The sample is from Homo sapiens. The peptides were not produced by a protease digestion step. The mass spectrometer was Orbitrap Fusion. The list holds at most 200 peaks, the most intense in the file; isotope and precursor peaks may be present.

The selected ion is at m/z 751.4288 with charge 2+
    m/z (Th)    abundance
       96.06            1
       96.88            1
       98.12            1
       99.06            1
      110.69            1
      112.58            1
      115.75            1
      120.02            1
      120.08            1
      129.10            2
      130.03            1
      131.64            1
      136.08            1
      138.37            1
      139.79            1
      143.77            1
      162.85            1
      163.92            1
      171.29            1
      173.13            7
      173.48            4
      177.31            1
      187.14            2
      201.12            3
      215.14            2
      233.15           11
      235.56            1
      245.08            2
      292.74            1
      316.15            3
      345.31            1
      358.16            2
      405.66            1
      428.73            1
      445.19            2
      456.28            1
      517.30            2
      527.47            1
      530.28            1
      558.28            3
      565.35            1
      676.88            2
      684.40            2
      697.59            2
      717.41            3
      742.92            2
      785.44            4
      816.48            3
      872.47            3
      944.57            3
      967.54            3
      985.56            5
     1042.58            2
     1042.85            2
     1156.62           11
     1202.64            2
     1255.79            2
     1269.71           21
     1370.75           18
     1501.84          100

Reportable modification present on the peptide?
None to report.

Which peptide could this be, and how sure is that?
SLDELKVSIGNITL, very high, 99%

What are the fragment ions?
a2 (173.13); b2 (201.12); y2-H2O (215.14); y2 (233.15); int DE (245.08); b3 (316.15); int LDE (358.16); b4 (445.19); y5 (517.30); a5 (530.28); b5 (558.28); b13-H2O++ (676.88); y7 (717.41); prec-NH3++ (742.92); b7 (785.44); y8 (816.48); b8 (872.47); y9 (944.57); b9-H2O (967.54); b9 (985.56); b10 (1042.58); b11 (1156.62); b12 (1269.71); b13 (1370.75); prec (1501.84)

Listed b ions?
b2, b3, b4, b5, b7, b8, b9, b10, b11, b12 and b13.

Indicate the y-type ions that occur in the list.
y2, y5, y7, y8 and y9.